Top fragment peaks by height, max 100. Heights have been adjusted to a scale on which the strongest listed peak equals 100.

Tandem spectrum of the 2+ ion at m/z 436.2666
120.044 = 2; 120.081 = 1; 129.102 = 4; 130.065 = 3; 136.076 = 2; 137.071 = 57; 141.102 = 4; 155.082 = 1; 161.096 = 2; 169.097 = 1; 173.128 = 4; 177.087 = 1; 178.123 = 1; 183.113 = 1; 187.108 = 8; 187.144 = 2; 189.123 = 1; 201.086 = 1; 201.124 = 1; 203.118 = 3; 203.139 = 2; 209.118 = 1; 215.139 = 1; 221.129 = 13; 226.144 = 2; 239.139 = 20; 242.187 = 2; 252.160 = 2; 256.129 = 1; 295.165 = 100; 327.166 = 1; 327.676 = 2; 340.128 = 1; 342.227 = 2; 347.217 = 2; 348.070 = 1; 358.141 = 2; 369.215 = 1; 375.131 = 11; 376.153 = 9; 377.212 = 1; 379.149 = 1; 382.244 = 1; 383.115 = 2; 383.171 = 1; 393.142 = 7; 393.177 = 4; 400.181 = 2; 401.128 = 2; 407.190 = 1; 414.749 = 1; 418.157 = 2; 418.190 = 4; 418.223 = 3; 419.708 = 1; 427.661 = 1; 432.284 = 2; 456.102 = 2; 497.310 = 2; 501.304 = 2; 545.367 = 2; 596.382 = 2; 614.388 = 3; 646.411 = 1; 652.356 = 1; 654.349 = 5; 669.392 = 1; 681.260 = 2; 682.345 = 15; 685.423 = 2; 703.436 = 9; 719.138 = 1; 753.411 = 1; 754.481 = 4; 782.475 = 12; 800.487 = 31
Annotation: 203.139 -> y2, 432.284 -> y4, 545.367 -> y5, 646.411 -> y6, 703.436 -> y7, 800.487 -> y8, 169.097 -> b2, 327.166 -> b4, 669.392 -> b7, 782.475 -> b8, 685.423 -> y7-18, 141.102 -> a2, 754.481 -> a8
Shortlist:
1. APGTLKTLA: confident
Modified residues: none
Elemental formula: C39H70N10O12
Explained intensity: 18%
Backbone bonds with an ion: 7 of 8
From protein: Ankyrin repeat and SOCS box protein 8 (ASB8, Q9H765)
Location: 246-254
Taxon: Homo sapiens
Measured neutral mass: 870.519 Da

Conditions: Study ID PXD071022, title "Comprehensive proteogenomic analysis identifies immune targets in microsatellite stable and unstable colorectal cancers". The sample derives from Homo sapiens. Conditions of this sample: material: primary tumor tissue (large intestine); clinical group: mucinous adenocarcinoma; extract: HLA class I peptides (W6/32 immunoprecipitation). The peptides under study were measured in the absence of a protease digestion step. The data come from Orbitrap Ascend.